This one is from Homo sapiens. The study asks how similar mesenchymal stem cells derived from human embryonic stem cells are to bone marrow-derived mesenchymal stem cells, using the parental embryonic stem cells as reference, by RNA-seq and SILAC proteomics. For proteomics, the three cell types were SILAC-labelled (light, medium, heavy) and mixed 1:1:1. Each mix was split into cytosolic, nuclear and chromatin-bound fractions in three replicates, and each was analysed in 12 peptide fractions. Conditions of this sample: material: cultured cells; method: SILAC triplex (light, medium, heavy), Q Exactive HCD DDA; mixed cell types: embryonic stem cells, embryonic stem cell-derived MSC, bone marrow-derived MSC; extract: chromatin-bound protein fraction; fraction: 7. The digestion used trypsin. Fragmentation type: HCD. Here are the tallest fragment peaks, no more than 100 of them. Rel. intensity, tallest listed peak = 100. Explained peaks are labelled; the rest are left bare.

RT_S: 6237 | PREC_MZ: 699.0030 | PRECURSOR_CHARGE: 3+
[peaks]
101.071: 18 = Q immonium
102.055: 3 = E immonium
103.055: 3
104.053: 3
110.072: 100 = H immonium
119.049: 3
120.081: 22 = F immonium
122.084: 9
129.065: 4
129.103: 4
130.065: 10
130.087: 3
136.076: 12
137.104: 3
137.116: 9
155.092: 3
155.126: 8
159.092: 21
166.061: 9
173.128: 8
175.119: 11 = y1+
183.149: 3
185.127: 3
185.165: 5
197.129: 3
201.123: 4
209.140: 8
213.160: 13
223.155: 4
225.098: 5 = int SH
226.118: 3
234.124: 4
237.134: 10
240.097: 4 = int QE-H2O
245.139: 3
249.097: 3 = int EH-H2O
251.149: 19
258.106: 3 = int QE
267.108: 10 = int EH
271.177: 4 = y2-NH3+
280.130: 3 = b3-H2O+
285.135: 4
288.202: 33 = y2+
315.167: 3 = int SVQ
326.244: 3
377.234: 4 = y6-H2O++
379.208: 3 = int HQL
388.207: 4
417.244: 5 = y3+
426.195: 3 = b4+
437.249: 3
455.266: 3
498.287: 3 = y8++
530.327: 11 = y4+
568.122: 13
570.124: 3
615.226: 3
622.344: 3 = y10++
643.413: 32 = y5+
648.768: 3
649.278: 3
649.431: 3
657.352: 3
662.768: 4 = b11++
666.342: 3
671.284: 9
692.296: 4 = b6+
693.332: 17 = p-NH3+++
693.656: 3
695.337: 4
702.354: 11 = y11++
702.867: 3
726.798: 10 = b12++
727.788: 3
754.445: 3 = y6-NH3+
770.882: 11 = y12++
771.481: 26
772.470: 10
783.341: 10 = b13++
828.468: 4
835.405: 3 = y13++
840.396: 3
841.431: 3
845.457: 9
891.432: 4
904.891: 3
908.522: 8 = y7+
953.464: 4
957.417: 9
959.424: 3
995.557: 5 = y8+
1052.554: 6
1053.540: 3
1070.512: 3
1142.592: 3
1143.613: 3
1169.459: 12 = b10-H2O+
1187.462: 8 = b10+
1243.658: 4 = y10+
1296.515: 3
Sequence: [-17.0265]-QSVQEHC[+57.0215]TFSHQLLELR
Estimated probability: 0.99
Mods: cyclisation to pyroglutamate on the N-terminus and carbamidomethylation on C7
Share of listed intensity explained: 52%
Bond coverage: 12 of 16
Protein: Nesprin-3 (SYNE3, Q6ZMZ3)
Location: 645-661
Taxon: Homo sapiens